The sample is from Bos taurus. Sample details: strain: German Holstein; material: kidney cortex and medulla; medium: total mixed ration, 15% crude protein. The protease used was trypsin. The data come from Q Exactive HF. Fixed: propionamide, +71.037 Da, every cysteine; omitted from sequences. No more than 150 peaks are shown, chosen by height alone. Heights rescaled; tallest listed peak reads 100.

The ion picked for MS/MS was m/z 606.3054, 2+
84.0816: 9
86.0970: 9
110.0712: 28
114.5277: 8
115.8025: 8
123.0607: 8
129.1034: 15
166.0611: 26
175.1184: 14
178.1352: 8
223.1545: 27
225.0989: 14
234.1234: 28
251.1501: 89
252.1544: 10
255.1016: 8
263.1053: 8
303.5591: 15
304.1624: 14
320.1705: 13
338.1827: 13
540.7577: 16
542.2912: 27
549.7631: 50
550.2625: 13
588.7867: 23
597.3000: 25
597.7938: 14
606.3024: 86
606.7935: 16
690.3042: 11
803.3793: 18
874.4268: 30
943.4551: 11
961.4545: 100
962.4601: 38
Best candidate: LHSALEQEER
Est. probability: 99%
Chemical formula: C50H82N16O19; Calculated monoisotopic mass: 1210.5942 Da; Precursor error: +1.7 ppm; Backbone bonds with an ion: 7 of 9; Protein match: ATP-dependent RNA helicase (DDX31, A0AAA9RRF7); Location: 460-469; Protein's organism: Bos taurus; Order not shown by the fragments: E6-E8
Assigned peaks: 86.0970 -> imm(L/I); 110.0712 -> imm(H); 175.1184 -> y_1; 223.1545 -> a_2; 225.0989 -> int(HS); 251.1501 -> b_2; 252.1544 -> b_2 13C; 304.1624 -> y_2; 320.1705 -> b_3-H2O; 338.1827 -> b_3; 540.7577 -> y_9-H2O++; 549.7631 -> y_9++; 550.2625 -> y_9++ 13C; 597.3000 -> precursor-H2O++; 597.7938 -> precursor-NH3++; 606.3024 -> precursor++; 690.3042 -> y_5; 803.3793 -> y_6; 874.4268 -> y_7; 943.4551 -> y_8-H2O; 961.4545 -> y_8; 962.4601 -> y_8 13C